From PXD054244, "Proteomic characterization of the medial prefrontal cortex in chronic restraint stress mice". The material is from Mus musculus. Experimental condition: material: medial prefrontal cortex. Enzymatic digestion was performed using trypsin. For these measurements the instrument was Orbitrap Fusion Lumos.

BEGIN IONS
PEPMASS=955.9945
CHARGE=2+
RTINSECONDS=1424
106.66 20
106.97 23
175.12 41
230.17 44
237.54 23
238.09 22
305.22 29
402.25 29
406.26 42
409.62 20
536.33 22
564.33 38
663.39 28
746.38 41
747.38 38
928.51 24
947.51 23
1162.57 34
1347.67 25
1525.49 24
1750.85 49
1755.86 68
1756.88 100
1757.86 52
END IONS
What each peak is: 175.12 -> y1, 402.25 -> y3, 406.26 -> b1, 564.33 -> b3, 746.38 -> y7, 947.51 -> b8-18, 1347.67 -> y14
Candidate: (tmtpro)-TASVSGASAEASGEQVR (0.90)
Calculated mass: 1909.9666 Da
Mass error: +4.1 ppm
Explained intensity: 28%
Bonds covered: 5 of 16
Protein: Centrosomal protein of 170 kDa protein B (Cep170b, Q80U49)
Position in protein: 369-385
Residues whose order the peaks leave open: A2-S3, V4-E10, A11-E14, Q15-V16